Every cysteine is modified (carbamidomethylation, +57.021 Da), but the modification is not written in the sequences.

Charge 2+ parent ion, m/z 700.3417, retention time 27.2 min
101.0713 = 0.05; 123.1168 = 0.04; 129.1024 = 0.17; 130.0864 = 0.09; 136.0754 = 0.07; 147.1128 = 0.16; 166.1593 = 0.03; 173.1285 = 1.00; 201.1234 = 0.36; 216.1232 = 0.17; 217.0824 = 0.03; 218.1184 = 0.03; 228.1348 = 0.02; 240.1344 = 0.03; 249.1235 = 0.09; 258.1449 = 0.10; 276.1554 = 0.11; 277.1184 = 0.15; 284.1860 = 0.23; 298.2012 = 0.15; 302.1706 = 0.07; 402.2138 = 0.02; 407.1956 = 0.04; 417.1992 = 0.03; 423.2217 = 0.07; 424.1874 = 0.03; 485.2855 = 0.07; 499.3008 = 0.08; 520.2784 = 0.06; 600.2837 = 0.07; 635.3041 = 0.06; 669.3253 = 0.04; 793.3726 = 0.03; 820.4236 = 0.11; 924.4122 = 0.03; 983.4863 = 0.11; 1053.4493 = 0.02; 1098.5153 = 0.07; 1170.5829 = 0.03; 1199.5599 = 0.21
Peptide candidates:
* TVTDYGKDLMEK, probability 0.99
Elemental formula: C60H98N14O22S
Matched intensity: 67%
Bond coverage: 9 of 11
From protein: Apolipoprotein A-II (APOA2, P02652)
Residues: 40-51
Protein's organism: Homo sapiens
Identified fragments: 129.1024 y1-H2O+; 130.0864 y1-NH3+; 136.0754 Imm-Y; 147.1128 y1+; 173.1285 a2+; 201.1234 b2+; 217.0824 int TD; 258.1449 y2-H2O+; 276.1554 y2+; 302.1706 b3+; 407.1956 y3+; 417.1992 b4+; 520.2784 y4+; 600.2837 y10++; 635.3041 y5+; 820.4236 y7+; 983.4863 y8+; 1098.5153 y9+; 1199.5599 y10+

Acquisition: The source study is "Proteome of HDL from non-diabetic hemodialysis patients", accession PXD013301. This one is from Homo sapiens. Digestion was done with trypsin. For these measurements the instrument was Q Exactive.